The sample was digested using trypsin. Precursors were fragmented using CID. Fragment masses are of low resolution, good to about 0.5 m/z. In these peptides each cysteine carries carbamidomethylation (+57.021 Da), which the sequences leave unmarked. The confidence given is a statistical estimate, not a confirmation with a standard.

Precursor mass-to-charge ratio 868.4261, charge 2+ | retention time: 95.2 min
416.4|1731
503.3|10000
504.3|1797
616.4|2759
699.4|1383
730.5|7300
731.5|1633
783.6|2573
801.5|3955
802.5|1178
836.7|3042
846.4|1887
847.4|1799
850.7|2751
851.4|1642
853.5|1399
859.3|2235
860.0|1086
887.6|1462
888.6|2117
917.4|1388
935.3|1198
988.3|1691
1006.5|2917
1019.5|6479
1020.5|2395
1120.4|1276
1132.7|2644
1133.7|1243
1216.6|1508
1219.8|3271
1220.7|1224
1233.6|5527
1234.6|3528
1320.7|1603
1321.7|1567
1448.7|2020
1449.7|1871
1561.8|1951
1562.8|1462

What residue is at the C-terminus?
The residue is arginine (R).

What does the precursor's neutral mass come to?
Take the m/z, subtract 1.00728, multiply what remains by 2, and you get 1734.838 Da.

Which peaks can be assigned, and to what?
mz,ion
416.4,y3
503.3,y4
616.4,y5
730.5,y6
801.5,y7
1019.5,y9
1132.7,y10
1219.8,y11
783.6,y14++
935.3,b9
1006.5,b10
1120.4,b11
1233.6,b12
1320.7,b13
1448.7,b14
1561.8,b15
699.4,b7-H2O
846.4,b8-H2O
917.4,b9-H2O
1216.6,b12-NH3
859.3,p-H2O++
504.3,y4 M+1
731.5,y6 M+1
802.5,y7 M+1
1020.5,y9 M+1
1133.7,y10 M+1
1220.7,y11 M+1
1234.6,b12 M+1
1321.7,b13 M+1
1449.7,b14 M+1
1562.8,b15 M+1

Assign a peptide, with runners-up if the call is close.
GLCDASLM[+15.9949]AANISQLR
Estimated confidence: almost certain, 99%